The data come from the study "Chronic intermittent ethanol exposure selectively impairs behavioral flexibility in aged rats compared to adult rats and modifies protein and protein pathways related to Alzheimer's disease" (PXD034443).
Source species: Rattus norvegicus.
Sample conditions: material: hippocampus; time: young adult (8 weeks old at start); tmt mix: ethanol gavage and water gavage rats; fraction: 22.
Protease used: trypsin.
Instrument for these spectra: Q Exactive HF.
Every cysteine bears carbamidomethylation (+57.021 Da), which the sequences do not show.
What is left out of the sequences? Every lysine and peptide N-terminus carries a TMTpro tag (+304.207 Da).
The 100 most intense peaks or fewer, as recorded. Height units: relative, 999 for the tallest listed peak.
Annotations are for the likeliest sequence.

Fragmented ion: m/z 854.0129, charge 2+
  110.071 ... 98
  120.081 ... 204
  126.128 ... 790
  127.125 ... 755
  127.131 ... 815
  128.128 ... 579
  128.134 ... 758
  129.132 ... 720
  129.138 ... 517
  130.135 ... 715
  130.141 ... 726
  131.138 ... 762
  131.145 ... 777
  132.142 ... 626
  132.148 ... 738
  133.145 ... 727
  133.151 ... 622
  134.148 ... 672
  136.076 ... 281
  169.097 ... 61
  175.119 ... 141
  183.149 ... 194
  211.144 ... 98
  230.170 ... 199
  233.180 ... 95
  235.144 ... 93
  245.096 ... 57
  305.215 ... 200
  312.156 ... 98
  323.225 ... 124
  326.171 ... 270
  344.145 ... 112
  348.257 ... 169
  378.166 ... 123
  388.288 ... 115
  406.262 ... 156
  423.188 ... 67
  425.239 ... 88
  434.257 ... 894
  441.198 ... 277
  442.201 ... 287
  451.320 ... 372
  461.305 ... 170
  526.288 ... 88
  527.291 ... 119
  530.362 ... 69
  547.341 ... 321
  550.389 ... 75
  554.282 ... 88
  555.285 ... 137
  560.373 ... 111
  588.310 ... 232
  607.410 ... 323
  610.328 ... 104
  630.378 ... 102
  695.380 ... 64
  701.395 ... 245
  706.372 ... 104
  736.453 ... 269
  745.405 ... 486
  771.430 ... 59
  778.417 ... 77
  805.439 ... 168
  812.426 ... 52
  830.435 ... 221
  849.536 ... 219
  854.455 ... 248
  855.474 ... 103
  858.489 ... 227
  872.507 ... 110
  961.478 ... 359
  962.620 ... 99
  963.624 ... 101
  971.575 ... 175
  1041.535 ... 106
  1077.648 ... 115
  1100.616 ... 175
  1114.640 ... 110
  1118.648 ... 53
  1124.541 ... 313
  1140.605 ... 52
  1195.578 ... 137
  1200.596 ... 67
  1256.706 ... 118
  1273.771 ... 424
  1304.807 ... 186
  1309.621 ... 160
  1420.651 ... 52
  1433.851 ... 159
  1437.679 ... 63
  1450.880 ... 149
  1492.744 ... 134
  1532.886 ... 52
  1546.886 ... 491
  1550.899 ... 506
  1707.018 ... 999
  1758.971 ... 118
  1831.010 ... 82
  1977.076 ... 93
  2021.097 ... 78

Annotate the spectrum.
mz,ion
451.320,y1 +K
550.389,y2 +V
607.410,y3 +G
736.453,y4 +E
849.536,y5 +I
962.620,y6 +I
1077.648,y7 +D
1273.771,y9 +PV
434.257,b1 +E
630.378,b3 +PV
745.405,b4 +D
858.489,b5 +I
971.575,b6 +I
1100.616,b7 +E
1256.706,b9 +GV
406.262,a1
1707.018,prec
312.156,int PVD
425.239,int PVDI
305.215,intact tag
126.128,reporter
127.125,reporter
127.131,reporter
128.128,reporter
128.134,reporter
129.132,reporter
129.138,reporter
130.135,reporter
130.141,reporter
131.138,reporter
131.145,reporter
132.142,reporter
132.148,reporter
133.145,reporter
133.151,reporter
134.148,reporter
963.624,y6 M+1

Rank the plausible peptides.
EPVDIIEGVK
Estimated probability: 0.99

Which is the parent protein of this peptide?
Succinate--CoA ligase [ADP-forming] subunit beta, mitochondrial (Sucla2, A0A8I6A1U8), residues 208 to 217; it is shared, with other genes numbering 1.

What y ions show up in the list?
y1, y2, y3, y4, y5, y6, y7 and y9.

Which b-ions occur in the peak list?
b1, b3, b4, b5, b6, b7 and b9.